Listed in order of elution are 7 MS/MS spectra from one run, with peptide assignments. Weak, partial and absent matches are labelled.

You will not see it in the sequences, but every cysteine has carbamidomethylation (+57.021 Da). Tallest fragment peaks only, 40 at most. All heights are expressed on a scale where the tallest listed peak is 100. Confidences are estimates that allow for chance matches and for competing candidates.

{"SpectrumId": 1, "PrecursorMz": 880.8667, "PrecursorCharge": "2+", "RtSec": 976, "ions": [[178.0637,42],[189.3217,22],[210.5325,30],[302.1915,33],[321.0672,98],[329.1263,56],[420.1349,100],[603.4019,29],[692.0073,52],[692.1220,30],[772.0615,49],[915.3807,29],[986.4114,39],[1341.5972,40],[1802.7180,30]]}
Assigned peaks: 321.0672: b2 | 420.1349: b3 | 915.3807: y7 | 986.4114: y8 | 1341.5972: y12
Putative peptide: CCVLGNAAHCEQADR (fairly high, 90%)
Molecular formula: C67H109N25O25S3
Monoisotopic mass: 1759.7189 Da
Matched intensity: 45%
Bond coverage: 4 of 14

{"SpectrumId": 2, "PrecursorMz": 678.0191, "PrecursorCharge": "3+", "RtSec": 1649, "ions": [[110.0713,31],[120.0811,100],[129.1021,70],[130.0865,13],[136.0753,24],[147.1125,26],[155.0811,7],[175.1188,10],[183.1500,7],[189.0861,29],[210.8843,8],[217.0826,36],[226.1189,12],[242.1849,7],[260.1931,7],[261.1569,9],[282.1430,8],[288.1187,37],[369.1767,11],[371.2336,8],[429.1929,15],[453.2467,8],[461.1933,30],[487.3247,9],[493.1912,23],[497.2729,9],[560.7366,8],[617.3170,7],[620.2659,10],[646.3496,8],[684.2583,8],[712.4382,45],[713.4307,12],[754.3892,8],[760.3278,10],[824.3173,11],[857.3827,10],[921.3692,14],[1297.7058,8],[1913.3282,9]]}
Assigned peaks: 120.0811: b2-H2O(2+) | 129.1021: y1-H2O | 130.0865: y1-NH3 | 147.1125: y1 | 242.1849: y2-H2O | 260.1931: y2 | 371.2336: y3-NH3 | 453.2467: internal QPQV | 487.3247: y4 | 712.4382: y6
Putative peptide: KQQTFSTAADNQPQVQIK (low, 60%) / another sequence or form (low, 40%)

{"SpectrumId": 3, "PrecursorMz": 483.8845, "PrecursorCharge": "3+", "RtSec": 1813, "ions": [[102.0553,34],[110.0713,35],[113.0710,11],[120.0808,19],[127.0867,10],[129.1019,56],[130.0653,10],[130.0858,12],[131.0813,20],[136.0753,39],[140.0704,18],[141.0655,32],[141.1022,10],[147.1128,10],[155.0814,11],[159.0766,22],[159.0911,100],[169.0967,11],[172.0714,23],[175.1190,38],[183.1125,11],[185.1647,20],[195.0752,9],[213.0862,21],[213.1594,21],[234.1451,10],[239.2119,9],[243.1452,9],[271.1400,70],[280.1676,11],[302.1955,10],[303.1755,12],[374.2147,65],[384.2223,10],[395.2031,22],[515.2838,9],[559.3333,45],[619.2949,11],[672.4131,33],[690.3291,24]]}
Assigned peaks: 102.0553: a1 | 110.0713: immonium H | 136.0753: immonium Y | 159.0911: immonium W | 175.1190: y1 | 213.0862: b2-H2O | 395.2031: y3 | 619.2949: y5 | 690.3291: y6
Putative peptide: ETDWEVASHGYR (fairly high, 90%)
Molecular formula: C63H88N18O22
Monoisotopic mass: 1448.6321 Da
Matched intensity: 34%
Bond coverage: 4 of 11

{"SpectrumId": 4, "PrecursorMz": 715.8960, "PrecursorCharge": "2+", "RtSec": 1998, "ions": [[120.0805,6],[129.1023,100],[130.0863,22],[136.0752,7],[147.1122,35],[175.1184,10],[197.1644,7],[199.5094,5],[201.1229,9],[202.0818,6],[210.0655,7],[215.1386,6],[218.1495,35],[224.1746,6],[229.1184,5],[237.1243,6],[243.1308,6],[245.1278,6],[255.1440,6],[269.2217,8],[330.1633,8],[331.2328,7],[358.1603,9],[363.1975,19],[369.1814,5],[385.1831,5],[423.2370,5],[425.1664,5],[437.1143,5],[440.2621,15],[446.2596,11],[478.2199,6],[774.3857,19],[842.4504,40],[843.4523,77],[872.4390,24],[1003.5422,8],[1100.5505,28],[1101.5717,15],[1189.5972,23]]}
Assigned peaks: 129.1023: y1-H2O | 130.0863: y1-NH3 | 147.1122: y1 | 201.1229: y2-NH3 | 218.1495: y2 | 224.1746: b2-H2O | 330.1633: internal TLD | 331.2328: y3 | 446.2596: y4 | 872.4390: b9 | 1003.5422: y10 | 1100.5505: b11 | 1189.5972: y12
Putative peptide: KLDASNAATLDIAK (high, 99%)
Molecular formula: C61H107N17O22
Monoisotopic mass: 1429.7777 Da
Matched intensity: 50%
Bond coverage: 7 of 13

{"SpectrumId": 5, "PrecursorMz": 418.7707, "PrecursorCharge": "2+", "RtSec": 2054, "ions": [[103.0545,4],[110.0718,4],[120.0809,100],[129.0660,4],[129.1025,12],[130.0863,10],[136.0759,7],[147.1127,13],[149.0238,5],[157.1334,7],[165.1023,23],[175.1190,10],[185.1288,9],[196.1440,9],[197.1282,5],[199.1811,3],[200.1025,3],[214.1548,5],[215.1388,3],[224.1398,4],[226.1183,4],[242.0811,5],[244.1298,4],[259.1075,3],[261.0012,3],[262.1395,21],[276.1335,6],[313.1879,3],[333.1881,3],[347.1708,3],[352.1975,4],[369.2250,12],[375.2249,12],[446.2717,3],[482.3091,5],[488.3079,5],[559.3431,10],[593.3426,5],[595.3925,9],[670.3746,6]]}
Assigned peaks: 175.1190: y1 | 214.1548: a2 | 224.1398: b2-H2O | 352.1975: y3-NH3 | 369.2250: y3 | 482.3091: y4 | 595.3925: y5
Putative peptide: QIIIPPR (fairly high, 90%)
Molecular formula: C39H69N11O9
Monoisotopic mass: 835.5280 Da
Matched intensity: 13%
Bond coverage: 4 of 6
Likely co-fragmented peptide: FQALLDK, 2+, precursor 417.74. Ions: 147.1127: y1 | 262.1395: y2 | 276.1335: b2 | 347.1708: b3 | 375.2249: y3 | 488.3079: y4 | 559.3431: y5

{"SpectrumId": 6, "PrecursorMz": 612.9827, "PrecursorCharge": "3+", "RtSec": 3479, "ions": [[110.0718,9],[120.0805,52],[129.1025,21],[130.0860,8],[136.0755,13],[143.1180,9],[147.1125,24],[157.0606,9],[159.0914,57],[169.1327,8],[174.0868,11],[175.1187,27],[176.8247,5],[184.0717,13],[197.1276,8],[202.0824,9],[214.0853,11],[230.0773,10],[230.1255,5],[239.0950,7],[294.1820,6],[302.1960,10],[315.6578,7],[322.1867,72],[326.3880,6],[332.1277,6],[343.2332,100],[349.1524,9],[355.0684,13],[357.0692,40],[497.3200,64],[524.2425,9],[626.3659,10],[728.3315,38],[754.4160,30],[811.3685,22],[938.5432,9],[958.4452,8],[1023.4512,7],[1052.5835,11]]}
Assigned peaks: 159.0914: immonium W | 175.1187: y1 | 202.0824: a2 | 230.0773: b2 | 497.3200: y4 | 626.3659: y5 | 754.4160: y6 | 938.5432: y8 | 1052.5835: y9
Putative peptide: NDWAGIQNALQEPPKR (fairly high, 90%)
Molecular formula: C80H125N25O25
Monoisotopic mass: 1835.9278 Da
Matched intensity: 29%
Bond coverage: 7 of 15

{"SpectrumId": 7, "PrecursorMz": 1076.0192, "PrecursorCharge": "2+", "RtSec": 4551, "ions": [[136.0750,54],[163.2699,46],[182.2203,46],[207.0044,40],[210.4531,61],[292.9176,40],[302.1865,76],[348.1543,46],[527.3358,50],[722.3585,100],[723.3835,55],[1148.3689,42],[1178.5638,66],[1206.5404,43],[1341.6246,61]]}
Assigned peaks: 136.0750: immonium Y | 348.1543: internal YSP | 722.3585: y6 | 1178.5638: y11 | 1341.6246: y12
Putative peptide: LYSPYSVYGEVGNPDSLYK (low, 60%) / another sequence or form (low, 40%)

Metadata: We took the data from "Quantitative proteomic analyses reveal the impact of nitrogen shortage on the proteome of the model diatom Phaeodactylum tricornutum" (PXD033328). The analysed material came from Phaeodactylum tricornutum. 20 µg protein stacked in NuPAGE gel, in-gel trypsin digestion, tip-based strong cation exchange into 4 fractions, C18 desalting; nanoLC (Reprosil C18, 140 min gradient) on Q Exactive HF, data-dependent MS/MS. Experimental condition: strain: Pt1 CCMP2561; material: cells; time: 7 days. The protease here was trypsin. The instrument was Q Exactive HF, and the fragmentation method was HCD.